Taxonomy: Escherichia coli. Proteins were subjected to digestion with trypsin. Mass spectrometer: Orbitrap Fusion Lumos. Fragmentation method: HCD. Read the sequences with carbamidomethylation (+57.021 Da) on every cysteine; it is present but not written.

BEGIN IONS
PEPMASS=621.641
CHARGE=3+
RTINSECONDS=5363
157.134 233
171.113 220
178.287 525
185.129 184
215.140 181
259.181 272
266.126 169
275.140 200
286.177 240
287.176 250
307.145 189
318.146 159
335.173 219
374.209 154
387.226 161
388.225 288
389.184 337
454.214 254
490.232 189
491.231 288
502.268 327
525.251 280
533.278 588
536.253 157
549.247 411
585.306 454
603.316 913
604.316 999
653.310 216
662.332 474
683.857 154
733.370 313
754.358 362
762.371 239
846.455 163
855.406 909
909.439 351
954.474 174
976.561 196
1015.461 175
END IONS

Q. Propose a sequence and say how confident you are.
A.
- VAFIDTDFVTTQAFCK: 0.99

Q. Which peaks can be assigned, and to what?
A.
ion	m/z
b2	171.11
y2	307.15
y3	454.21
y4	525.25
y5	653.31
y6	754.36
b7	762.37
y7	855.41
b8	909.44
y8	954.47

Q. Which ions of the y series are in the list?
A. y2, y3, y4, y5, y6, y7 and y8.

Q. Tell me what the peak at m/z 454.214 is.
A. m/z 454.214 is y3: the last 3 residues (FCK), charge 1+.

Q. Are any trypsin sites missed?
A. There are none.

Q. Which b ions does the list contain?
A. b2, b7 and b8.